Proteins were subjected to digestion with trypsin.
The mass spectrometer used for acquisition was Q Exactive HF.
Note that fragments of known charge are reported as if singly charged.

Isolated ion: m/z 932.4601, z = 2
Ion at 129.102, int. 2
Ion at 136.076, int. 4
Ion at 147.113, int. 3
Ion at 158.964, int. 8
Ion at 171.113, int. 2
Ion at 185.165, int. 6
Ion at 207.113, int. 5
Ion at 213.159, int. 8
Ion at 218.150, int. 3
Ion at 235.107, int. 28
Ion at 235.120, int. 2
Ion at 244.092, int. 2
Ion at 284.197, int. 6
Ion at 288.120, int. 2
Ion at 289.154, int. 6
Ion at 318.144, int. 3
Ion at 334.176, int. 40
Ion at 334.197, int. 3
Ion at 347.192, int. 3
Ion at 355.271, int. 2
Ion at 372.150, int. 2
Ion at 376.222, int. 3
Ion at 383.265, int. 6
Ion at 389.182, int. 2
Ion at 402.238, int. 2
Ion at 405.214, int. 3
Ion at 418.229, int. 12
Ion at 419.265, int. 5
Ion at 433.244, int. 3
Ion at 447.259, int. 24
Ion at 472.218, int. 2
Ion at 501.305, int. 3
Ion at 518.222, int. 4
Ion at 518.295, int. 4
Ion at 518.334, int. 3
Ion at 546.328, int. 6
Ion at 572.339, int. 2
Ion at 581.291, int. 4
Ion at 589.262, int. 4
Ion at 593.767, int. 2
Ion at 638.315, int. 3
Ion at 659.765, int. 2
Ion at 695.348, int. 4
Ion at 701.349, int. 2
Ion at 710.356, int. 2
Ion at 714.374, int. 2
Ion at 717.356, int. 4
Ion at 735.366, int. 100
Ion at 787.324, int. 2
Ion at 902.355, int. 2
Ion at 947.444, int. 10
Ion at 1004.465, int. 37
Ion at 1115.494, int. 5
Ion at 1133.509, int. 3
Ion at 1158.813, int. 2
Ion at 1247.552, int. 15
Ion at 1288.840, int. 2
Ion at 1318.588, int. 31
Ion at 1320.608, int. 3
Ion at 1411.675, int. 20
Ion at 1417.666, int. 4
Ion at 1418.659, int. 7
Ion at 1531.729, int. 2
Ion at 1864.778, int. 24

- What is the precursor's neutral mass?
  A neutral mass of 1862.906 Da follows from (m/z − 1.00728) × 2.

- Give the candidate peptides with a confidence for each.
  {"YAVLVANEGPDPGYAEAK": "confident, 99%"}

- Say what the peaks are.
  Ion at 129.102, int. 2 y1-H2O
Ion at 136.076, int. 4 Imm-Y
Ion at 147.113, int. 3 y1
Ion at 158.964, int. 8 unassigned
Ion at 171.113, int. 2 internal AV
Ion at 185.165, int. 6 internal VL-CO
Ion at 207.113, int. 5 a2
Ion at 213.159, int. 8 internal VL
Ion at 218.150, int. 3 y2
Ion at 235.107, int. 28 b2
Ion at 235.120, int. 2 unassigned
Ion at 244.092, int. 2 internal NE
Ion at 284.197, int. 6 internal AVL
Ion at 288.120, int. 2 unassigned
Ion at 289.154, int. 6 unassigned
Ion at 318.144, int. 3 internal PGY
Ion at 334.176, int. 40 b3
Ion at 334.197, int. 3 unassigned
Ion at 347.192, int. 3 y3
Ion at 355.271, int. 2 unassigned
Ion at 372.150, int. 2 internal ANEG
Ion at 376.222, int. 3 unassigned
Ion at 383.265, int. 6 internal AVLV
Ion at 389.182, int. 2 internal PGYA
Ion at 402.238, int. 2 unassigned
Ion at 405.214, int. 3 unassigned
Ion at 418.229, int. 12 y4
Ion at 419.265, int. 5 a4
Ion at 433.244, int. 3 unassigned
Ion at 447.259, int. 24 b4
Ion at 472.218, int. 2 unassigned
Ion at 501.305, int. 3 unassigned
Ion at 518.222, int. 4 internal PGYAE
Ion at 518.295, int. 4 unassigned
Ion at 518.334, int. 3 a5
Ion at 546.328, int. 6 b5
Ion at 572.339, int. 2 unassigned
Ion at 581.291, int. 4 y5
Ion at 589.262, int. 4 internal PGYAEA
Ion at 593.767, int. 2 unassigned
Ion at 638.315, int. 3 y6
Ion at 659.765, int. 2 unassigned
Ion at 695.348, int. 4 unassigned
Ion at 701.349, int. 2 unassigned
Ion at 710.356, int. 2 unassigned
Ion at 714.374, int. 2 b7-NH3
Ion at 717.356, int. 4 y7-H2O
Ion at 735.366, int. 100 y7
Ion at 787.324, int. 2 unassigned
Ion at 902.355, int. 2 unassigned
Ion at 947.444, int. 10 y9
Ion at 1004.465, int. 37 y10
Ion at 1115.494, int. 5 y11-H2O
Ion at 1133.509, int. 3 y11
Ion at 1158.813, int. 2 unassigned
Ion at 1247.552, int. 15 y12
Ion at 1288.840, int. 2 unassigned
Ion at 1318.588, int. 31 y13
Ion at 1320.608, int. 3 unassigned
Ion at 1411.675, int. 20 unassigned
Ion at 1417.666, int. 4 y14
Ion at 1418.659, int. 7 unassigned
Ion at 1531.729, int. 2 unassigned
Ion at 1864.778, int. 24 unassigned

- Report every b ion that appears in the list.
  b2, b3, b4 and b5.

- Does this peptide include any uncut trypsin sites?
  Missed sites: 0.

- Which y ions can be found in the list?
  y1, y2, y3, y4, y5, y6, y7, y9, y10, y11, y12, y13 and y14.

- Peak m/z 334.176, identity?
  Ion b3 is the peak at m/z 334.176: the first 3 residues (YAV), charge 1+.